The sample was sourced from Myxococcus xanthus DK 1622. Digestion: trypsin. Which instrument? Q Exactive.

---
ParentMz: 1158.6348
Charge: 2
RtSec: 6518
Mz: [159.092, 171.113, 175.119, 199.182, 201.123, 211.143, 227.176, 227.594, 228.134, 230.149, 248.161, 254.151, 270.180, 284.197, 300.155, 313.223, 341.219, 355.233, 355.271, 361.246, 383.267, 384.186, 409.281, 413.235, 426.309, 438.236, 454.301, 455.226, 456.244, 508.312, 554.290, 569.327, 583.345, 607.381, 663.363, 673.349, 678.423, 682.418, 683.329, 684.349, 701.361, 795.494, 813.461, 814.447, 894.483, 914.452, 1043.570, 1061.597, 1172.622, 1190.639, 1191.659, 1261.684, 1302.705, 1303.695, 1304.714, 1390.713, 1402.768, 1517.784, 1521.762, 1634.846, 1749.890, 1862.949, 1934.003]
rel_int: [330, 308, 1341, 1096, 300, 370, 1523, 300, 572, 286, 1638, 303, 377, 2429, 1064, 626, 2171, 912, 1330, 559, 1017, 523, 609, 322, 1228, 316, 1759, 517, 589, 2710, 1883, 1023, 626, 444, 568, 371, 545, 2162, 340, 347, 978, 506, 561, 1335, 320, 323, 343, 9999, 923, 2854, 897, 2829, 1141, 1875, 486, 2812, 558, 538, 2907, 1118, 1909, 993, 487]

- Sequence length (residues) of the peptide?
  22 residues long.

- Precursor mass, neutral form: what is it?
  Applying (m/z − 1.00728) × 2 yields 2315.255 Da.

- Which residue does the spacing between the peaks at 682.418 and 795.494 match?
  Observed difference: 113.076. Matching residue: leucine or isoleucine (L/I). Residue mass: 113.084.

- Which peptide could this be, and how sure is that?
  ILGVALDLMEAEPGTQAVFITK (0.99)

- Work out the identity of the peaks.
  LG internal	171.113
a2	199.182
b2	227.176
GVA internal	228.134
y2-H2O	230.149
y2	248.161
LGV internal	270.180
b3	284.197
ALD internal	300.155
LGVA internal	341.219
a4	355.271
y3	361.246
b4	383.267
PGTQ internal	384.186
a5	426.309
b5	454.301
PGTQA internal	455.226
y4	508.312
PGTQAV internal	554.290
y5	607.381
y6	678.423
b7	682.418
b8	795.494
y10-H2O	1043.570
y10	1061.597
y11-H2O	1172.622
y11	1190.639
y12	1261.684
y13	1390.713
y14	1521.762
y15	1634.846
y16	1749.890
y17	1862.949
y18	1934.003